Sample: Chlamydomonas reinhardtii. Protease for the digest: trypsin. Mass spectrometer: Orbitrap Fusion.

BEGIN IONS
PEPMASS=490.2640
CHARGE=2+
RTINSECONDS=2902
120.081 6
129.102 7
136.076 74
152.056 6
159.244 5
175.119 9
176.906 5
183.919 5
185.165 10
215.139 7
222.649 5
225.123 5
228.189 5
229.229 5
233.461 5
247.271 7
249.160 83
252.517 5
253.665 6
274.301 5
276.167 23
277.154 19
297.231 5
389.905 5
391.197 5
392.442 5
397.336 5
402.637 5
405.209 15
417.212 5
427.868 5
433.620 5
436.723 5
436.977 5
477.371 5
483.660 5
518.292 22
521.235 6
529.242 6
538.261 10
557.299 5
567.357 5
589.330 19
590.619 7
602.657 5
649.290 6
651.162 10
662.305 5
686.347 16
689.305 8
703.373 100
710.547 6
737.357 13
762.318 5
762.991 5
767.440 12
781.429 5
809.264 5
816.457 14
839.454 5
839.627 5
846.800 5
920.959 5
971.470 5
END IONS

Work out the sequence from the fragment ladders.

The precursor's neutral mass is 978.513 Da, given m/z 490.2640 and charge 2+.

y-ion ladder, read starting at the C-terminus, from H2O plus a proton (19.018):
y1 175.119: +156.101 = R
y2 276.167: +101.048 = T
y3 405.209: +129.042 = E
y4 518.292: +113.083 = L/I
y5 589.330: +71.038 = A
y6 703.373: +114.043 = N
y7 816.457: +113.084 = L/I
From the last y ion to the intact peptide (MH+): 163.06 = Y

b ladder as read from the N-terminus, with a proton (1.007) as the base:
b2 277.154: +276.147 = a gap, perhaps L/I + Y
b3 391.197: +114.043 = N

The spectrum is assigned to YLNAIETR, calculated mass 978.513 Da. Note that the steps do not separate L from I.

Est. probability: 0.99
Fragment annotation: 175.12 = y_1 +R, 276.17 = y_2 +T, 405.21 = y_3 +E, 518.29 = y_4 +I, 589.33 = y_5 +A, 703.37 = y_6 +N, 816.46 = y_7 +L, 277.15 = b_2 +YL, 391.20 = b_3 +N, 686.35 = b_6-H2O, 249.16 = a_2, 136.08 = immonium Y